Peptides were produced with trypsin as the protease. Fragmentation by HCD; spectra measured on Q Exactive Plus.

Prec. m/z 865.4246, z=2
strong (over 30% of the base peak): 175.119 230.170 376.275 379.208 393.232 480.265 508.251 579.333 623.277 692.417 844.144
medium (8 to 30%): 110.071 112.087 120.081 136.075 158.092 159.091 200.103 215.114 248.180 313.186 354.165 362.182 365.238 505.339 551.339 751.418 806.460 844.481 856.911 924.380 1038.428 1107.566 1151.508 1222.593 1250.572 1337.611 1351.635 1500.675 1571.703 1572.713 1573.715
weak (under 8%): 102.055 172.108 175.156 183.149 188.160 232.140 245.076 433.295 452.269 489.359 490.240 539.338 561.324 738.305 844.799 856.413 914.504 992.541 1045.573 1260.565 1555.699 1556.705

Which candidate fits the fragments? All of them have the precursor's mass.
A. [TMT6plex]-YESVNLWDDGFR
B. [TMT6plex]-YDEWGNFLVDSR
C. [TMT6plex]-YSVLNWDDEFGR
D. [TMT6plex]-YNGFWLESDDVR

The answer is C. Matched ions (b and y): 6 for A, 6 for B, 20 for C and 4 for D.

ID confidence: near certain, 99%
Assignments:
y1	175.12
y2	232.14
y3	379.21
y4	508.25
y5	623.28
y6	738.31
y7	924.38
y8	1038.43
y9	1151.51
y10	1250.57
y11	1337.61
b1	393.23
b2	480.27
b3	579.33
b4	692.42
b5	806.46
b6	992.54
b7	1107.57
b8	1222.59
b9	1351.64
y1-NH3	158.09
y2-NH3	215.11
y3-NH3	362.18
y4-H2O	490.24
b3-H2O	561.32
a1	365.24
a2	452.27
a3	551.34
precursor-H2O^2	856.41
precursor-NH3^2	856.91
DE internal	245.08
immonium E	102.06
immonium R-NH3	112.09
immonium F	120.08
immonium Y	136.08
immonium W	159.09
cleaved tag	230.17